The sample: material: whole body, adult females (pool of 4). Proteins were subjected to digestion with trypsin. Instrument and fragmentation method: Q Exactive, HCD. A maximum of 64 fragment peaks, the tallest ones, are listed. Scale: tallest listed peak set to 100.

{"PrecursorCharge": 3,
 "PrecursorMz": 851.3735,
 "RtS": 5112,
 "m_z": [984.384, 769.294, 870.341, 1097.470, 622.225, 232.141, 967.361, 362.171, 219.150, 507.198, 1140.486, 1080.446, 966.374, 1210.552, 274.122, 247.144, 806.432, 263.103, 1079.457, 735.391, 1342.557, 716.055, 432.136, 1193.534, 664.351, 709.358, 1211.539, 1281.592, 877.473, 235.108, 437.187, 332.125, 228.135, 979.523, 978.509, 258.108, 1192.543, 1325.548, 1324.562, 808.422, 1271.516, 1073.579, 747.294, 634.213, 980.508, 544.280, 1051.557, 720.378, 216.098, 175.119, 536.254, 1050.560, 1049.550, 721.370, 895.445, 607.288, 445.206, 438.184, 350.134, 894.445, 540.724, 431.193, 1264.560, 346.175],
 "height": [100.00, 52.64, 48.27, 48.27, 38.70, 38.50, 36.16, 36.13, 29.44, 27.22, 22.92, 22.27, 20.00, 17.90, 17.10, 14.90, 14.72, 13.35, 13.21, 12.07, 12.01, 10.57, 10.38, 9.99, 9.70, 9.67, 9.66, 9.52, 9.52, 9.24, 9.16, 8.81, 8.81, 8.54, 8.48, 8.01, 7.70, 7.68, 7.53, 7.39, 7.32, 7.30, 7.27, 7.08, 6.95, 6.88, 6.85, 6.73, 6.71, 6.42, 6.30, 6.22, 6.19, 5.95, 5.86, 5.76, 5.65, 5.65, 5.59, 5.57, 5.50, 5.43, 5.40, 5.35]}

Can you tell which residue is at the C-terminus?
Arginine, written R.

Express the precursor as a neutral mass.
Computed: 2551.099 Da. Method: (m/z − 1.00728) × 3.

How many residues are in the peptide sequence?
Number of residues: 22.

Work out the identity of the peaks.
175.12 y1 +R | 232.14 y2 +G | 507.20 y4 +C(cam)N(deam) | 622.23 y5 +D | 769.29 y6 +F | 870.34 y7 +T | 984.38 y8 +N | 1097.47 y9 +L | 1210.55 y10 +L | 1281.59 y11 +A | 247.14 b2 +VF | 362.17 b3 +D | 709.36 b6 +FSL | 1140.49 b10 | 1271.52 b11 +M | 1342.56 b12 +A | 966.37 y8-18 | 967.36 y8-17 | 1079.46 y9-18 | 1080.45 y9-17 | 540.72 y9-17^2 | 1192.54 y10-18 | 1193.53 y10-17 | 1264.56 y11-17 | 1324.56 b12-18 | 1325.55 b12-17 | 219.15 a2 | 216.10 int NT | 228.14 int LN | 235.11 int FS | 263.10 int FD | 332.13 int DFS-18 | 350.13 int DFS | 431.19 int DMAL | 432.14 int SNDD

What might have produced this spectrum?
VFDFSLSNDDMALLNTFDC(cam)N(deam)GR
How sure: confident

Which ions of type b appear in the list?
b2, b3, b6, b10, b11 and b12.

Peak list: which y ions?
y1, y2, y4, y5, y6, y7, y8, y9, y10 and y11.